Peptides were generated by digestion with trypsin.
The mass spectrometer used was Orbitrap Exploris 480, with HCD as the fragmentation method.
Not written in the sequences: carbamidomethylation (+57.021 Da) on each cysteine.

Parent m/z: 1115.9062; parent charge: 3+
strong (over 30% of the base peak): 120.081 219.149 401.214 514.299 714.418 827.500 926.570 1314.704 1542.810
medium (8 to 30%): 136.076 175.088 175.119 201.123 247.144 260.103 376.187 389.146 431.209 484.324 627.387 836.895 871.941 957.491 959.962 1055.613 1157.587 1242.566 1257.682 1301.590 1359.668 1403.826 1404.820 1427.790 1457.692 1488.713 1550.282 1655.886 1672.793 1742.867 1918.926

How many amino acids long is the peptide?
Its length is 29 residues.

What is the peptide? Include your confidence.
FVSQGVNENRDIETTLDIGW[+15.9949]EVLSILPER
Match confidence: fairly confident
Could also be: -

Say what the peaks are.
y1 (175.119) | y3 (401.214) | y4 (514.299) | y5 (627.387) | y6 (714.418) | y7 (827.500) | y8 (926.570) | y9 (1055.613) | y10 (1257.682) | y11 (1314.704) | y12 (1427.790) | y13 (1542.810) | y14 (1655.886) | y27^2 (1550.282) | b2 (247.144) | b12 (1359.668) | b13 (1488.713) | b17 (1918.926) | b17^2 (959.962) | b15-H2O (1672.793) | b15-H2O^2 (836.895) | a2 (219.149) | int(LS) (201.123) | int(GW[+15.9949]) (260.103) | int(GW[+15.9949]E) (389.146) | immonium F (120.081)

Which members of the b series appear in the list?
b2, b12, b13 and b17.

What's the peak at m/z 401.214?
At m/z 401.214 the ion is y3, which denotes the last 3 residues (PER), charge 1+.